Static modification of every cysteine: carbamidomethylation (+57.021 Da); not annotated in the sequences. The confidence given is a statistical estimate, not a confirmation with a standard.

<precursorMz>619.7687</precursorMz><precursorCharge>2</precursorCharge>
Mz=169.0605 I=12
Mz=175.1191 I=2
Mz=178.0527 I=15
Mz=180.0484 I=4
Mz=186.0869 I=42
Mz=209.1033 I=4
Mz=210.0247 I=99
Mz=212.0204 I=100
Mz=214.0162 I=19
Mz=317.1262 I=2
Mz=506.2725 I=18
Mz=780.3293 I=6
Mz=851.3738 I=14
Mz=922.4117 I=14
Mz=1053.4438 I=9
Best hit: GQMAAMDQQMK
Probability: 0.90
Molecular formula: C48H83N15O17S3 | Theoretical neutral mass: 1237.5253 Da | Mass error: -2.0 ppm | Intensity explained: 28% | Bond coverage: 4 of 10 | Organism: Pseudomonas putida
Peak assignments: b2 at 186.0869; y7 at 851.3738; y8 at 922.4117; b2-NH3 at 169.0605; y9 at 1053.4438; y6 at 780.3293; b3 at 317.1262

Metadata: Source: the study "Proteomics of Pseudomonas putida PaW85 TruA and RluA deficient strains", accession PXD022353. The sample was obtained from Pseudomonas putida KT2440. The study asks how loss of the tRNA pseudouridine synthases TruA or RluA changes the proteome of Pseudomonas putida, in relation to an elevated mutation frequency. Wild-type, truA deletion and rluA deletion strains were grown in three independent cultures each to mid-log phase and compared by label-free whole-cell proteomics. Recorded for this sample: strain: PaW85 (KT2440 isogenic); material: whole cells; genotype: wild type; medium: M9 glucose + casamino acids; time: mid-log phase. Peptides were produced with trypsin as the protease. Which instrument? LTQ Orbitrap XL.